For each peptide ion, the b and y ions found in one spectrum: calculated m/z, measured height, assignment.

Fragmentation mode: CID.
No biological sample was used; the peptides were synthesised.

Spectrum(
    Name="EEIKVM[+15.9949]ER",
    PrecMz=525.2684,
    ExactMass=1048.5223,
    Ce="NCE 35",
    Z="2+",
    peakList=[
    (175.119,56,"y1"),
    (259.092,225,"b2"),
    (304.162,45,"y2"),
    (339.684,112,"y5++"),
    (372.177,56,"b3"),
    (396.226,999,"y6++"),
    (438.213,22,"b7++"),
    (451.197,370,"y3"),
    (460.747,281,"y7++"),
    (500.271,45,"b4"),
    (550.265,382,"y4"),
    (599.340,67,"b5"),
    (678.360,247,"y5"),
    (791.444,123,"y6"),
    (875.418,34,"b7")
]
)

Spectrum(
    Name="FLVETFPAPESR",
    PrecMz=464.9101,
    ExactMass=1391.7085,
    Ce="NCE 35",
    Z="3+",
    peakList=[
    (175.119,22,"y1"),
    (261.160,79,"b2"),
    (262.151,11,"y2"),
    (328.672,707,"y6++"),
    (360.228,101,"b3"),
    (391.194,79,"y3"),
    (402.206,45,"y7++"),
    (488.246,999,"y4"),
    (489.271,269,"b4"),
    (517.251,157,"y9++"),
    (559.283,67,"y5"),
    (566.785,224,"y10++"),
    (590.318,79,"b5"),
    (656.336,180,"y6"),
    (737.387,269,"b6"),
    (834.440,34,"b7"),
    (905.477,191,"b8")
]
)

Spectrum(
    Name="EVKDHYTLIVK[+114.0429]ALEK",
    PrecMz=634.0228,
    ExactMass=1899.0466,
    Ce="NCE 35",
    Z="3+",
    peakList=[
    (229.118,100,"b2"),
    (230.642,20,"y4++"),
    (276.155,190,"y2"),
    (305.153,10,"b5++"),
    (351.711,90,"y5++"),
    (357.213,80,"b3"),
    (386.685,60,"b6++"),
    (389.239,200,"y3"),
    (401.245,420,"y6++"),
    (437.209,60,"b7++"),
    (457.787,370,"y7++"),
    (460.277,440,"y4"),
    (472.240,270,"b4"),
    (493.751,80,"b8++"),
    (514.329,210,"y8++"),
    (550.293,270,"b9++"),
    (564.853,140,"y9++"),
    (599.827,210,"b10++"),
    (609.299,360,"b5"),
    (646.385,130,"y10++"),
    (702.414,699,"y5"),
    (714.914,180,"y11++"),
    (720.896,270,"b11++"),
    (756.414,160,"b12++"),
    (772.362,490,"b6"),
    (772.428,260,"y12++"),
    (801.483,819,"y6"),
    (812.956,460,"b13++"),
    (836.475,999,"y13++"),
    (873.410,50,"b7"),
    (877.478,400,"b14++"),
    (886.009,160,"y14++"),
    (914.567,420,"y7"),
    (986.494,50,"b8"),
    (1027.651,160,"y8"),
    (1099.578,30,"b9"),
    (1128.699,60,"y9"),
    (1198.647,20,"b10"),
    (1440.785,20,"b11")
]
)